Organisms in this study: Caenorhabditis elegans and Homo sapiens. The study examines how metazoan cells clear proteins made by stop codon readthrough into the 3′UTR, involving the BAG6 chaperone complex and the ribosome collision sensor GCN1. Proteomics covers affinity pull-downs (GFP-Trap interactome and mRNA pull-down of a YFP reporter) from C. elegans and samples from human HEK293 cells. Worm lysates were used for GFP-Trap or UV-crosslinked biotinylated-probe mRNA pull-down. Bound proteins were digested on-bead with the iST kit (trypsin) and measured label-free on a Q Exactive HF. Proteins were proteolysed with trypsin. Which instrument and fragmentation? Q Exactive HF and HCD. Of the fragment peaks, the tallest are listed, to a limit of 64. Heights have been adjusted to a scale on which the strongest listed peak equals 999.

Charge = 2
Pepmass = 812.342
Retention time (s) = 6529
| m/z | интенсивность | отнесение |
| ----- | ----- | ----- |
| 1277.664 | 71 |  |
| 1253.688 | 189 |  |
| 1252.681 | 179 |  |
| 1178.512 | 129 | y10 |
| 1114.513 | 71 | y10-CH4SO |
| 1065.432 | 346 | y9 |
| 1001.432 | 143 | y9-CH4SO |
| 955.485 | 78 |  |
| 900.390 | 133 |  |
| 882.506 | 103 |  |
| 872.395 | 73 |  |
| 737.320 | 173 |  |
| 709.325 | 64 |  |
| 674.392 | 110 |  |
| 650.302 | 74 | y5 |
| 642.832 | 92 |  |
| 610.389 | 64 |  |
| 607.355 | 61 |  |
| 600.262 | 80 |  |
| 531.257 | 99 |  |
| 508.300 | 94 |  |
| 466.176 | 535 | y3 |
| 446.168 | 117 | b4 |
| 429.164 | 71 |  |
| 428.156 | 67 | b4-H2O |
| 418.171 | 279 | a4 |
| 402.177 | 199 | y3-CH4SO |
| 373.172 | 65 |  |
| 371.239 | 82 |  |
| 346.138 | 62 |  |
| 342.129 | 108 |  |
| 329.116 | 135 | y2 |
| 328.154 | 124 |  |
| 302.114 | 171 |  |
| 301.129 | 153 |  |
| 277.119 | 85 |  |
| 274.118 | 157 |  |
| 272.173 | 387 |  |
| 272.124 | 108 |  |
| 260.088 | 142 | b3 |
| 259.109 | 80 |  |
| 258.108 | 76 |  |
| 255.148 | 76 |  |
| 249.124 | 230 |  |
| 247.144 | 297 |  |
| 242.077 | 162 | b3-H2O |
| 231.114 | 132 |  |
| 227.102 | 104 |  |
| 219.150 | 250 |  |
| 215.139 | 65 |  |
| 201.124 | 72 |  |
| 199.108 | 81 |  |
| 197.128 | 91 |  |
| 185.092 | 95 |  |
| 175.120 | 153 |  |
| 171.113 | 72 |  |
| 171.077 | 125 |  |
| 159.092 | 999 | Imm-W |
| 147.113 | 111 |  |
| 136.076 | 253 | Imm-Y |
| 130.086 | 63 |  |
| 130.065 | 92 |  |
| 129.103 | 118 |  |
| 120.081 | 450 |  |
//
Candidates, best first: {"GSDWLGDQDAIHYM(ox)": "80%"}
Neutral mass: 1622.669 Da